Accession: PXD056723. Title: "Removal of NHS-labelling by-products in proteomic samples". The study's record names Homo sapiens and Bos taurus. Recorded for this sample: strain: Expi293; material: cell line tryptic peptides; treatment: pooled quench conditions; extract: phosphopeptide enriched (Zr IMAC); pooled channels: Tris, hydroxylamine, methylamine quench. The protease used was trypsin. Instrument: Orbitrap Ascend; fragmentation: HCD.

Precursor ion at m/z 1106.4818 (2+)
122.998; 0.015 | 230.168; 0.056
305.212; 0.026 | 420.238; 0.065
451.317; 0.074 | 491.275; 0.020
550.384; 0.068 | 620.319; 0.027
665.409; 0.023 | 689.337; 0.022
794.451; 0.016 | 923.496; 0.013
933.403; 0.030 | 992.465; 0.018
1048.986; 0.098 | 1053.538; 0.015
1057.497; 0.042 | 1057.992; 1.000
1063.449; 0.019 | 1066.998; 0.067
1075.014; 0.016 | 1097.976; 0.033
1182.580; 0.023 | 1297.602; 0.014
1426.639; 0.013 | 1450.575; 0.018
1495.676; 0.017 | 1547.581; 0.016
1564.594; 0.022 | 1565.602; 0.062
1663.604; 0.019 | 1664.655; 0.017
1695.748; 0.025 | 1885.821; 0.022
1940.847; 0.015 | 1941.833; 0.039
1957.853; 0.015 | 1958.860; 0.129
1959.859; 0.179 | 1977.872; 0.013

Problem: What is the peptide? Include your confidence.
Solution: (+304.21)-DAES(+79.97)EDEEEEDVK(+304.21) - very strong, 99%

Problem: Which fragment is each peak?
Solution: 451.317 = y1, 550.384 = y2, 420.238 = b1, 1057.497 = p-H3PO4++, 1097.976 = p-NH3++, 933.403 = b6-H3PO4, 620.319 = b3, 305.212 = intact tag, 665.409 = y3, 689.337 = b4-H3PO4, 1564.594 = b11-H3PO4, 491.275 = b2, 794.451 = y4, 923.496 = y5